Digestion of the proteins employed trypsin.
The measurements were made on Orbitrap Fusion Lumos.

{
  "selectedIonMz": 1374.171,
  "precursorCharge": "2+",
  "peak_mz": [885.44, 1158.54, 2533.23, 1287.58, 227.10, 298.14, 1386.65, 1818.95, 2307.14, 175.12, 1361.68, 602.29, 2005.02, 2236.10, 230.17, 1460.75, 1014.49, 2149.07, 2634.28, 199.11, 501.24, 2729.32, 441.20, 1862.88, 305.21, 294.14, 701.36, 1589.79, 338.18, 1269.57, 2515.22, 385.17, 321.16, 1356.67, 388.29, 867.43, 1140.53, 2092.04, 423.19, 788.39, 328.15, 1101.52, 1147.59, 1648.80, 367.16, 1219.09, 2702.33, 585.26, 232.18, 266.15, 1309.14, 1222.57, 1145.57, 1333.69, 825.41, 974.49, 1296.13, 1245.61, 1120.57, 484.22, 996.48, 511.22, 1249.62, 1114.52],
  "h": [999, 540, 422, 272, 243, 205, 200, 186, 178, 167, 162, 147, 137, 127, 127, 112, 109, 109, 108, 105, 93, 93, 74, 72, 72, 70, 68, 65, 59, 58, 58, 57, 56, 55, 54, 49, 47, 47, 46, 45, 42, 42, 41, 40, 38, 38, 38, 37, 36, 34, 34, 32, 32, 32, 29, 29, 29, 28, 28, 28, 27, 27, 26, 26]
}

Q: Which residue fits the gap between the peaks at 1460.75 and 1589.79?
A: Peak-to-peak difference 129.04; matches glutamate (E), residue mass 129.04.

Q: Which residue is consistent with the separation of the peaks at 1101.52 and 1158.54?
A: The observed gap, 57.02, agrees with the residue mass of glycine (G), 57.02.

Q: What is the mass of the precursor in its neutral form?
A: First m/z − 1.00728, then × 2: 2746.327 Da.

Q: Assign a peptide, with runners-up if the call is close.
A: (ac)-ATPEASGSGEK(tmtpro)VEGSEPSVTYYR (secure)

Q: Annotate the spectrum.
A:
* 885.44 = y7
* 1158.54 = y10
* 2533.23 = y21
* 1287.58 = y11
* 227.10 = int. PE
* 298.14 = int. PEA
* 1386.65 = y12
* 1818.95 = y13
* 2307.14 = y19
* 175.12 = y1
* 1361.68 = b11
* 602.29 = y4
* 2005.02 = y15
* 2236.10 = y18
* 1460.75 = b12
* 1014.49 = y8
* 2149.07 = y17
* 2634.28 = y22
* 199.11 = int. TP
* 501.24 = y3
* 441.20 = b4
* 1862.88 = b16
* 305.21 = tag ion
* 294.14 = b3-H2O
* 701.36 = y5
* 1589.79 = b13
* 338.18 = y2
* 1269.57 = y11-H2O
* 2515.22 = y21-H2O
* 385.17 = int. PEAS
* 321.16 = y2-NH3
* 867.43 = b15(2+)
* 1140.53 = y10-H2O
* 2092.04 = y16
* 423.19 = b4-H2O
* 788.39 = y6
* 328.15 = int. TPE
* 1101.52 = y9
* 585.26 = y4-NH3
* 1309.14 = y22-NH3(2+)
* 1145.57 = y19-NH3(2+)
* 1333.69 = a11
* 974.49 = y14(2+)
* 484.22 = y3-NH3
* 996.48 = y8-H2O

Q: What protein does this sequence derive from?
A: Cytochrome b5 type B (Cyb5b, Q9CQX2), residues 2 to 24.